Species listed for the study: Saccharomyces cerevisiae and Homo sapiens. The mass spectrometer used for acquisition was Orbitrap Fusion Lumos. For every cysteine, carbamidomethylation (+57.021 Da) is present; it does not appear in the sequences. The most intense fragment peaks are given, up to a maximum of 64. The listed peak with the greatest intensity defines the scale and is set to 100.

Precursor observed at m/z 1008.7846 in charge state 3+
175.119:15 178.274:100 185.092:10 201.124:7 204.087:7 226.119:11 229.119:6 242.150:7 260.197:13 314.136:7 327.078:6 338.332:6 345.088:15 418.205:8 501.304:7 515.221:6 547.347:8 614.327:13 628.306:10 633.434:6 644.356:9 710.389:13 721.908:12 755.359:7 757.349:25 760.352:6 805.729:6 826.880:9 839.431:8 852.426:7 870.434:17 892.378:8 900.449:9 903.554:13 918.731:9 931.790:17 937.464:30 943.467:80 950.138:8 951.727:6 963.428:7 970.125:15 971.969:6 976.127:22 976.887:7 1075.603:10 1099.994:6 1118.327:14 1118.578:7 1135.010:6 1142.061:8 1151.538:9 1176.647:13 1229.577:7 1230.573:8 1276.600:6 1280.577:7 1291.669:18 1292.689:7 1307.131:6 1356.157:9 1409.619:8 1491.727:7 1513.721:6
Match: ENRDIEIS[+79.9663]T[+79.9663]EEEKDTGDLKDSSLLK (prob. 99%)
Modified residues: phosphorylation on S8 and phosphorylation on T9
Molecular formula: C118H200N32O56P2
Calculated mass: 3023.3261 Da
Precursor error: +1.9 ppm
Bonds covered: 12 of 24
Observed mass: 3023.332 Da
Residues whose order the peaks leave open: E1-D4, S8-E10, G16-D17, L18-D20, S21-L23, L24-K25
Assigned peaks: 260.197 [y2], 547.347 [y5], 903.554 [y8], 1075.603 [y10], 1176.647 [y11], 1291.669 [y12], 710.389 [y13++], 839.431 [y15++], 515.221 [b4], 628.306 [b5], 757.349 [b6], 870.434 [b7], 644.356 [y6-H2O], 852.426 [b7-H2O], 976.127 [parent-H3PO4+++], 1292.689 [y12 iso1]